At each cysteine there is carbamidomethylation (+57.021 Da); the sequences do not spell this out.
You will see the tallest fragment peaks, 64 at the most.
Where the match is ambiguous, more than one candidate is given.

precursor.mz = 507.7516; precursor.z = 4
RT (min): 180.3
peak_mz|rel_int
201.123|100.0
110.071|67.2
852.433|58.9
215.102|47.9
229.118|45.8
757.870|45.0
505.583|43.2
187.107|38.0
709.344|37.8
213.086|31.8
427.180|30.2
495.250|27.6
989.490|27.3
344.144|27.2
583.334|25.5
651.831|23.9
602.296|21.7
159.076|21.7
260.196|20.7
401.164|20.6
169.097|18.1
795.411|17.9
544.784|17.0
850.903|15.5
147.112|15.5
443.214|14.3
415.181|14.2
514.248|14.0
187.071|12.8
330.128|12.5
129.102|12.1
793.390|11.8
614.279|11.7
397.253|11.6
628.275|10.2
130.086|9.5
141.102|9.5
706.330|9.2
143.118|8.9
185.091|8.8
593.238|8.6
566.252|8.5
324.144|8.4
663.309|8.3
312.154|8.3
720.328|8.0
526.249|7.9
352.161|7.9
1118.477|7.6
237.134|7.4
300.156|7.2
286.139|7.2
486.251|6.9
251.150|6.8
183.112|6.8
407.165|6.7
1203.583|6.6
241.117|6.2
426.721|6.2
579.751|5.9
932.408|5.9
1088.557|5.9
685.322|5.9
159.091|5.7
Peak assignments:
147.112,y1
260.196,y2
397.253,y3
583.334,y4
795.411,y6
852.433,y7
426.721,y7(2+)
989.490,y8
495.250,y8(2+)
1088.557,y9
544.784,y9(2+)
1203.583,y10
602.296,y10(2+)
651.831,y11(2+)
709.344,y12(2+)
757.870,y13(2+)
505.583,y13(3+)
793.390,y14(2+)
850.903,y15(2+)
215.102,b2
443.214,b4
514.248,b5
129.102,y1-H2O
130.086,y1-NH3
187.107,a2
486.251,a5
141.102,internal AP-CO
159.076,internal DA-CO
169.097,internal AP
185.091,internal PD-CO
187.071,internal DA
201.123,internal DI-CO
213.086,internal PD
229.118,internal DI
237.134,internal VH
251.150,internal HL
300.156,internal IDA
312.154,internal PDV
324.144,internal WH
330.128,internal DVD
344.144,internal DID
352.161,internal DVH
407.165,internal HGPD
415.181,internal DIDA
427.180,internal PDVD
526.249,internal PDVDV
663.309,internal PDVDVH
110.071,H immonium
159.091,W immonium
What it could be:
1) VDIDAPDVDVHGPDWHLK (confidence 70%)
2) VDIN(+0.98)APDVDVHGPDWHLK (confidence 20%)
Different peptides fit this precursor.

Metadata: This one is from Homo sapiens. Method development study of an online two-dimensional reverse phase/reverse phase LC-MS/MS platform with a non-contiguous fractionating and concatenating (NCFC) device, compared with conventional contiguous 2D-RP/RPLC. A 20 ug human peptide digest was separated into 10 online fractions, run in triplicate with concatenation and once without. Conditions of this sample: fraction: 02. Digestion of the proteins employed trypsin. The data were collected using HCD fragmentation.